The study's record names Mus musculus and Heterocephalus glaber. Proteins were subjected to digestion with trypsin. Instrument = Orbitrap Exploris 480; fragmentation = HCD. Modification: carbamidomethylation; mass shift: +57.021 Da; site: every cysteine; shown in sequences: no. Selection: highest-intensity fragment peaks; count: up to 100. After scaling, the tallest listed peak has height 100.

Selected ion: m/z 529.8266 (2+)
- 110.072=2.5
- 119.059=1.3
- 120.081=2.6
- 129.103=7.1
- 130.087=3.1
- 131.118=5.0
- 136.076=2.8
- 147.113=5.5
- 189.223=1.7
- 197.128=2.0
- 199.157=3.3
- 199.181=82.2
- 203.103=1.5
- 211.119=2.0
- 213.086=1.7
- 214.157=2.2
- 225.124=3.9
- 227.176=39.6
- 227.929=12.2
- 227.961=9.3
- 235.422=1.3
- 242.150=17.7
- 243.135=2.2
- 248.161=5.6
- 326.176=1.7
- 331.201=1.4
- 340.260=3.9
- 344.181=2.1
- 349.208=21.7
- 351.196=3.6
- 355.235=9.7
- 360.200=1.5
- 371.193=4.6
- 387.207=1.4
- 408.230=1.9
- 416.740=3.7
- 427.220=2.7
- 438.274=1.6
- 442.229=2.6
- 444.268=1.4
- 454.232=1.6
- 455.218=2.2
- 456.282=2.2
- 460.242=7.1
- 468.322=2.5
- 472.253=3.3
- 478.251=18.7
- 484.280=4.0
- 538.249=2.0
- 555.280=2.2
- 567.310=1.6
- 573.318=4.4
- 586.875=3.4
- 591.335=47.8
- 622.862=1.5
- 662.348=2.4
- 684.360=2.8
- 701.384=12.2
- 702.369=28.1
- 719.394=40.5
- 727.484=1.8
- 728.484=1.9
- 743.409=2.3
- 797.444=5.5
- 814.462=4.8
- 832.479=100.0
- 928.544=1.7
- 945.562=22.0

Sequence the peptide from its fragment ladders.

Precursor neutral mass is 1057.639 Da (m/z 529.8266, charge state 2+).

We read the y series from the C-terminus, starting from water plus a proton (19.018):
y1 147.113: +128.095 = K
y2 248.161: +101.048 = T
y3 349.208: +101.047 = T
y4 478.251: +129.043 = E
y5 591.335: +113.084 = L/I
y6 719.394: +128.059 = Q
y7 832.479: +113.085 = L/I
y8 945.562: +113.083 = L/I
Taking the last y ion from MH+ leaves 113.08 = L/I

b ions in order from the N-terminus, measured from a proton (1.007):
b2 227.176: +226.169 = perhaps L/I + L/I
b3 340.260: +113.084 = L/I
b4 468.322: +128.062 = Q

Record: peptide LLLQLETTK, matched; mass 1057.638 Da, calculated. The mass differences alone cannot distinguish L from I.

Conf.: 99%
Peak identities: y7+ = 832.479 | a2+ = 199.181 | y5+ = 591.335 | y6+ = 719.394 | b2+ = 227.176 | y6-NH3+ = 702.369 | y8+ = 945.562 | y3+ = 349.208 | y4+ = 478.251 | int. LQ = 242.150 | y6-H2O+ = 701.384 | int. LLQ = 355.235 | y4-H2O+ = 460.242 | y1-H2O+ = 129.103 | y2+ = 248.161 | y1+ = 147.113 | y7-H2O+ = 814.462 | int. QLE = 371.193 | int. LQLE = 484.280 | int. LE-H2O = 225.124 | b3+ = 340.260 | y7++ = 416.740 | y6-H2O++ = 351.196 | y1-NH3+ = 130.087 | b4+ = 468.322 | int. LQ-CO = 214.157 | int. LE = 243.135 | int. LET = 344.181 | y7-NH3++ = 408.230 | y8-NH3+ = 928.544 | y6++ = 360.200 | int. TT = 203.103 | y3-H2O+ = 331.201